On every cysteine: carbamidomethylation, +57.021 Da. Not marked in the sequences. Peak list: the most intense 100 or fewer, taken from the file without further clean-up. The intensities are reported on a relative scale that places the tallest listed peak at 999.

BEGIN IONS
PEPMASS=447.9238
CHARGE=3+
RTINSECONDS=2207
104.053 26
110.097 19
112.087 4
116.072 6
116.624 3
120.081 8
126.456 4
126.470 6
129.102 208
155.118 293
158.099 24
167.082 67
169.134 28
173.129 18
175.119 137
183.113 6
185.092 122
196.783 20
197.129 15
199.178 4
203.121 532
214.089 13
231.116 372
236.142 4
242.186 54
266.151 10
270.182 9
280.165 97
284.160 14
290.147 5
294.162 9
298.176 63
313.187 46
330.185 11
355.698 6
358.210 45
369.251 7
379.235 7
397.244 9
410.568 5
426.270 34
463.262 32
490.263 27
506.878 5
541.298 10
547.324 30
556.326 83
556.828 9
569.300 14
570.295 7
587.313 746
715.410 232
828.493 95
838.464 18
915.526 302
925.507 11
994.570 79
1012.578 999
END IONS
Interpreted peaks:
175.119: y1
290.147: y2
490.263: y4
587.313: y5
294.162: y5++
715.410: y6
358.210: y6++
828.493: y7
915.526: y8
1012.578: y9
556.326: y10++
231.116: b2
330.185: b3
569.300: y5-H2O
994.570: y9-H2O
547.324: y10-H2O++
203.121: a2
167.082: PS-H2O internal
169.134: VP-CO internal
185.092: PS internal
197.129: VP internal
242.186: IK internal
266.151: VPS-H2O internal
280.165: PSI-H2O internal
284.160: VPS internal
298.176: PSI internal
397.244: VPSI internal
426.270: PSIK internal
104.053: Imm-M
112.087: Imm-R-NH3
556.828: y10++ isotope
Interpretation: VMVPSIKPTVDR, 99%
Modified residues: none; Elemental formula: C59H104N16O17S; Calculated monoisotopic mass: 1340.7486 Da; Precursor error: +0.7 ppm; Matched intensity: 84%; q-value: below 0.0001; Protein match: Mannan endo-1,6-alpha-mannosidase (SMACR_01656, A0A8S8ZC70); Protein positions: 335-346; Species: Sordaria macrospora; Precursor neutral mass: 1340.750 Da; Residues whose order the peaks leave open: V1-M2, T9-V10

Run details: The sample was sourced from Sordaria macrospora. Cleaved with trypsin.